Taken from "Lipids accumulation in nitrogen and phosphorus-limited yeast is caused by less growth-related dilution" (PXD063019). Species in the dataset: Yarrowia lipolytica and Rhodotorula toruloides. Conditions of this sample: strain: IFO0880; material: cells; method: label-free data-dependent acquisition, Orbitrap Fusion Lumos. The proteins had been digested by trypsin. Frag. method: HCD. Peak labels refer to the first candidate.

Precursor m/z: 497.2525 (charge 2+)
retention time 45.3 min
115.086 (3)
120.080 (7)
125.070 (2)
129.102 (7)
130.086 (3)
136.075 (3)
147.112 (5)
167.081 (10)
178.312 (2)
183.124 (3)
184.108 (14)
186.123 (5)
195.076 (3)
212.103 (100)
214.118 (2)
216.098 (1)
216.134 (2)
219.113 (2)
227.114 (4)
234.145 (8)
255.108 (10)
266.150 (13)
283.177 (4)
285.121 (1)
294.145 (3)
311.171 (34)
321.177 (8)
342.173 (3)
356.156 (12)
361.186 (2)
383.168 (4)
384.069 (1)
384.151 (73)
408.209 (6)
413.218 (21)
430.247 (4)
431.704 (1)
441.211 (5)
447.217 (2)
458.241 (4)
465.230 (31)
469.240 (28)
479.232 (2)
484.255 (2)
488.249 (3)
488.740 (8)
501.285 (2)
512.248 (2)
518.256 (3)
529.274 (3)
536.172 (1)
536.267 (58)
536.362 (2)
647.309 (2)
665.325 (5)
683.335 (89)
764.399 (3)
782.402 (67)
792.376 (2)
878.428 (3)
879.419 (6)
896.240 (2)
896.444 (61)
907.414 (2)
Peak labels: 147.112 = y1 +K, 234.145 = y2 +S, 321.177 = y3 +S, 408.209 = y4 +S, 465.230 = y5 +G, 536.267 = y6 +A, 683.335 = y7 +F, 342.173 = y7^2, 782.402 = y8 +V, 896.444 = y9 +N, 212.103 = b2 +PN, 311.171 = b3 +V, 458.241 = b4 +F, 529.274 = b5 +A, 129.102 = y1-H2O, 130.086 = y1-NH3, 216.134 = y2-H2O, 447.217 = y5-H2O, 518.256 = y6-H2O, 665.325 = y7-H2O, 764.399 = y8-H2O, 878.428 = y9-H2O, 879.419 = y9-NH3, 195.076 = b2-NH3, 294.145 = b3-NH3, 441.211 = b4-NH3, 512.248 = b5-NH3, 184.108 = a2, 283.177 = a3, 430.247 = a4, 501.285 = a5, 488.249 = precursor-H2O^2, 488.740 = precursor-NH3^2, 186.123 = NV-CO internal, 214.118 = NV internal, 216.098 = AGS internal, 219.113 = FA internal, 361.186 = NVF internal, 120.080 = imm F
Call: PNVFAGSSSK
Certainty: high
Theoretical neutral mass: 992.4927 Da; Error: -2.3 ppm; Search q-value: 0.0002; Measured neutral mass: 992.490 Da; Termini: one end was not made by the enzyme; Residues the ladder does not order: none